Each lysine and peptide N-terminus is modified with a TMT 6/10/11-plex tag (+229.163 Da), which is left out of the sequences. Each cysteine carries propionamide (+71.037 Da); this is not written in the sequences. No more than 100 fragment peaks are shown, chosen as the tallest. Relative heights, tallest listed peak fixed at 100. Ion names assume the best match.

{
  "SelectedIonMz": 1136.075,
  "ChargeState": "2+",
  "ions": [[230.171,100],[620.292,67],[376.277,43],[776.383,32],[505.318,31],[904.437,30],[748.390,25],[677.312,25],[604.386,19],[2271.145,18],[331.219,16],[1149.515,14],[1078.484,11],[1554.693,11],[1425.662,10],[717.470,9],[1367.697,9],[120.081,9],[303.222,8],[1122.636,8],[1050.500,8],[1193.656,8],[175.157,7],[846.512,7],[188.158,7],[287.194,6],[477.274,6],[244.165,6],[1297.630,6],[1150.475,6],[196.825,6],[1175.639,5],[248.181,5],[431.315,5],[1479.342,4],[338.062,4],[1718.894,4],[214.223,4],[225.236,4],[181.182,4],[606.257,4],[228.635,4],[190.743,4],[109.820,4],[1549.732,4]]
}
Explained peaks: 120.081 is Imm-F | 230.171 is tag ion | 303.222 is a1 | 331.219 is b1 | 376.277 is y1 | 477.274 is a2 | 505.318 is y2 | 604.386 is y3 | 620.292 is b3 | 677.312 is b4 | 717.470 is y4 | 748.390 is y10(2+) | 776.383 is b5 | 846.512 is y5 | 904.437 is b6 | 1078.484 is b7 | 1122.636 is y7 | 1149.515 is b8 | 1175.639 is y8-H2O | 1193.656 is y8 | 1367.697 is y9 | 1554.693 is b11 | 2271.145 is p
Likeliest peptide: TCDGVQCAFEELVEK, near certain, 99%
Elemental formula: C92[13C]8H161N21[15N]2O32S2 | Theoretical neutral mass: 2270.1329 Da | Bonds covered: 12 of 14 | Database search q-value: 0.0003 | Protein: Ras-related protein Rab-18 (Rab18, P35293) | Residues: 154-168 | Protein's organism: Mus musculus | Neutral mass: 2270.135 Da | Residues the ladder does not order: C2-D3, F9-E10

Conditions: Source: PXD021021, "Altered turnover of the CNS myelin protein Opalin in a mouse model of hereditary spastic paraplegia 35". Biological source: Mus musculus. Sample details: material: brain myelin; mixed conditions: wild type and FA2H knockout at 6, 13 and 17 months. Cleaved with trypsin. The instrument in this experiment was LTQ Orbitrap Velos. Fragments with a clear isotope pattern were recalculated as singly charged ions.